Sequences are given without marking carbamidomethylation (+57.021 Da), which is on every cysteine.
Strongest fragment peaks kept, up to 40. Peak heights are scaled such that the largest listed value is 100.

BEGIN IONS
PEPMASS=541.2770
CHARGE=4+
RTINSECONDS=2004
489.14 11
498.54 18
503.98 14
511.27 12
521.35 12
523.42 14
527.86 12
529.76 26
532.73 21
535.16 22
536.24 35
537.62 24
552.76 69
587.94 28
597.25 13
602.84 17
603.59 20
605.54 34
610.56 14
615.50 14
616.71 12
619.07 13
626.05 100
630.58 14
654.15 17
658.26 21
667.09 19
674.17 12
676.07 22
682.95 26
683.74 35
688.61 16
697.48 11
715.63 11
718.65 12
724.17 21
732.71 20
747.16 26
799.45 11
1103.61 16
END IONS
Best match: QTAAGGETNQTPGAFKQAKEK
ID confidence: 0.90
Alternatives: none found
Modified residues: none | Molecular formula: C91H148N28O33 | Calculated mass: 2161.0764 Da | Precursor error: +1.2 ppm | Bond coverage: 5 of 20 | Source protein: Microtubule-associated protein (MAP2, A0A6J0SJ26) | Position in protein: 1628-1648 | Species: Pogona vitticeps | Neutral mass: 2161.079 Da
Marked peaks: 503.98 y9 2+ | 521.35 b11-H2O 2+ | 552.76 y10 2+ | 597.25 b7-H2O | 602.84 y11 2+ | 667.09 y12 2+ | 724.17 y13 2+ | 1103.61 y10

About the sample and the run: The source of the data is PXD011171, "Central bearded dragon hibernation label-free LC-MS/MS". Derived from Pogona vitticeps. Digestion of the proteins employed trypsin. Acquisition was done on Orbitrap Fusion Lumos. Fragment m/z values are accurate only to about 0.5.